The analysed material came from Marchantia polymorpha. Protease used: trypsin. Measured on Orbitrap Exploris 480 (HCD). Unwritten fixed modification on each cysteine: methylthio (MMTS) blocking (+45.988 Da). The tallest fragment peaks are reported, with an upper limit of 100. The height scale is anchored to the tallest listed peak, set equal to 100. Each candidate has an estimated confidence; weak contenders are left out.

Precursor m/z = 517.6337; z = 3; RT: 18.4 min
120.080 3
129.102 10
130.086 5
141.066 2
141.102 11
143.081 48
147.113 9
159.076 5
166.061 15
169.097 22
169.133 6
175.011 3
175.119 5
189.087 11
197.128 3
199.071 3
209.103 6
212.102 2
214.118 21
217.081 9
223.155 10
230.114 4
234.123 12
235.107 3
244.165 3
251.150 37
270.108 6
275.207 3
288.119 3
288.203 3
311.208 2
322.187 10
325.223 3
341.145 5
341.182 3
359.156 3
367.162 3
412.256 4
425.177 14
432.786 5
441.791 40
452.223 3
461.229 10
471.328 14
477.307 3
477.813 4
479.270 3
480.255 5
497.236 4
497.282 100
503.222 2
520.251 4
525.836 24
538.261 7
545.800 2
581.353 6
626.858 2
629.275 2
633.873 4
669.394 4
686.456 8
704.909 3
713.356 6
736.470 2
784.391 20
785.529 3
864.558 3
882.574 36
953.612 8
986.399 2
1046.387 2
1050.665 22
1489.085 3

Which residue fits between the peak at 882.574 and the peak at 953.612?
Peak-to-peak difference 71.038; matches alanine (A), residue mass 71.037.

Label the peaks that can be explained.
147.113 y1 +K, 275.207 y2 +K, 471.328 y4 +PV, 686.456 y6 +SK, 785.529 y7 +V, 882.574 y8 +P, 441.791 y8++, 953.612 y9 +A, 477.307 y9++, 1050.665 y10 +P, 525.836 y10++, 633.873 y12++ +SE, 669.394 y13++ +A, 704.909 y14++ +A, 143.081 b2 +AA, 214.118 b3 +A, 129.102 y1-H2O, 130.086 y1-NH3, 864.558 y8-H2O, 432.786 y8-H2O++, 581.353 y11-H2O++, 212.102 internal-AAS-H2O, 230.114 internal-AAS, 270.108 internal-ASE-H2O, 288.119 internal-ASE, 325.223 internal-KPV, 359.156 internal-AASE, 412.256 internal-PVSK

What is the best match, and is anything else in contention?
AAAASEPAPVSKPVKK
Probability correct: 99%